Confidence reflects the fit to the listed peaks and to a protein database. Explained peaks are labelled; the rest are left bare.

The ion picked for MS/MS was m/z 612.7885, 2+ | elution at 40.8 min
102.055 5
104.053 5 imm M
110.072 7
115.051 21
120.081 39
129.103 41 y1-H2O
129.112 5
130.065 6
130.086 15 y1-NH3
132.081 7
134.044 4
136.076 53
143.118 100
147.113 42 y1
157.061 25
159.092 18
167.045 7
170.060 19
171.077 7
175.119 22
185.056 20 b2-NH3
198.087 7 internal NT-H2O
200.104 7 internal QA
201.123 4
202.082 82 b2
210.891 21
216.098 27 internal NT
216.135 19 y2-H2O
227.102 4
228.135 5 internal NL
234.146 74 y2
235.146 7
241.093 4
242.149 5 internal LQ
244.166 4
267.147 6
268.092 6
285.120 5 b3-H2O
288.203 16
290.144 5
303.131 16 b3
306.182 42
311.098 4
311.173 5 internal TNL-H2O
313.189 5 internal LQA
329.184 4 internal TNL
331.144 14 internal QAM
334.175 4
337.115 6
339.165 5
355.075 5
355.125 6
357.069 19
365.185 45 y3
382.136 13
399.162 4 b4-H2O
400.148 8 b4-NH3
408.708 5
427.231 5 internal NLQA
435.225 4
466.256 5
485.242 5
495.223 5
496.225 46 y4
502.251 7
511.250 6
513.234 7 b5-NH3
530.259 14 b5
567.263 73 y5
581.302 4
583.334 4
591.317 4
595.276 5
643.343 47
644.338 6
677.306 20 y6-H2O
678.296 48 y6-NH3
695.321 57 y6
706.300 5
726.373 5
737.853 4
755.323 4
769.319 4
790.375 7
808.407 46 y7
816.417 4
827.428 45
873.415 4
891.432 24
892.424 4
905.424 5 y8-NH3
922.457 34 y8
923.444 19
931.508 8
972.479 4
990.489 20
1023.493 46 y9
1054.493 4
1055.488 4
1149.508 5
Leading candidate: SNTNLQAMMSK
Probability: 99%
Next best: none found
Modified residues: none; Precursor error: -1.1 ppm; Protein: Protease (CD630_08800, Q18A73); Location: 75-85; Taxon: Clostridioides difficile

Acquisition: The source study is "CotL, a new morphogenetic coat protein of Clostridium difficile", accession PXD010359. Sample source (organism): Clostridioides difficile 630. Sample details: strain: 630; material: spores; extract: total spore proteins, urea 8 M. Enzymatic digestion was performed using trypsin. The measurements used Q Exactive HF as the mass spectrometer and HCD for fragmentation.